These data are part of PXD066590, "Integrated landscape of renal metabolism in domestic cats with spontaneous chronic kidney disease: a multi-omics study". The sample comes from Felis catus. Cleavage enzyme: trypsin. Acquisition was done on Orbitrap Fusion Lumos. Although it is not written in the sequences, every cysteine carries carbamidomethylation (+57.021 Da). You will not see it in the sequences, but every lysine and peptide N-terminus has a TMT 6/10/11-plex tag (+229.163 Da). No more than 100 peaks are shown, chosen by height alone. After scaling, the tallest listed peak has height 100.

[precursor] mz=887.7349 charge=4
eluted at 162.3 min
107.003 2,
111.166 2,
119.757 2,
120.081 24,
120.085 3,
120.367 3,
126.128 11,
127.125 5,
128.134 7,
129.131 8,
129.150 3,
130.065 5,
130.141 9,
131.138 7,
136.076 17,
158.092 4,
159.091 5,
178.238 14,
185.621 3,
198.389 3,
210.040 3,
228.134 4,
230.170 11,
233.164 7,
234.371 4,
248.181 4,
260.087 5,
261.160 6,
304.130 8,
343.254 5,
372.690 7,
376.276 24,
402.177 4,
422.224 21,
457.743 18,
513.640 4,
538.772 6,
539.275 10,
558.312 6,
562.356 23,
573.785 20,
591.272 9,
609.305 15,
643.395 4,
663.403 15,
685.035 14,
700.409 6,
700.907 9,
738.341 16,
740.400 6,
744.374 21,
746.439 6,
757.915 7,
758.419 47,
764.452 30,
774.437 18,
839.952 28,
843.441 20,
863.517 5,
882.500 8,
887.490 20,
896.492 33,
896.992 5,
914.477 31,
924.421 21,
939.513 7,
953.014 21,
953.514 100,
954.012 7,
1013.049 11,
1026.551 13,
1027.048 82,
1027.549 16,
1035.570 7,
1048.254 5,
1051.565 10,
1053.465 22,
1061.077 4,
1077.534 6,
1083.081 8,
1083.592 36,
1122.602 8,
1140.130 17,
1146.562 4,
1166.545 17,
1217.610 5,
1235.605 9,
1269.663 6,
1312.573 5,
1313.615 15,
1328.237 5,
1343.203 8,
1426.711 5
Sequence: ILEDVKEDDYLNFILFSGDVTTWK (prob. 0.99)
Modifications: only the fixed ones
Chemical formula: C157[13C]12H258N31[15N]3O48
Precursor mass error: -0.0 ppm
Intensity explained: 55%
Bond coverage: 18 of 23
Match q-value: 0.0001
Observed mass: 3546.910 Da
Residues the ladder does not order: L2-D4, V5-E7, G18-D19
Assigned peaks: 120.08 immonium F, 126.13 reporter, 127.13 reporter, 128.13 reporter, 129.13 reporter, 130.14 reporter, 131.14 reporter, 136.08 immonium Y, 159.09 immonium W, 228.13 LN internal, 230.17 intact tag, 233.16 FI-28 internal, 260.09 SGD internal, 261.16 FI internal, 343.25 b1, 376.28 y1, 562.36 y2, 643.40 b7^2+, 663.40 y3, 700.41 b4, 700.91 b8^2+, 746.44 y4-18, 758.42 b9^2+, 764.45 y4, 839.95 b10^2+, 863.52 y5, 896.49 b11^2+, 896.99 b11^2+ isotope, 953.51 b12^2+, 954.01 b12^2+ isotope, 1027.05 b13^2+, 1027.55 b13^2+ isotope, 1035.57 y7, 1083.59 b14^2+, 1122.60 y8, 1140.13 b15^2+, 1269.66 y9, 1343.20 b19^2+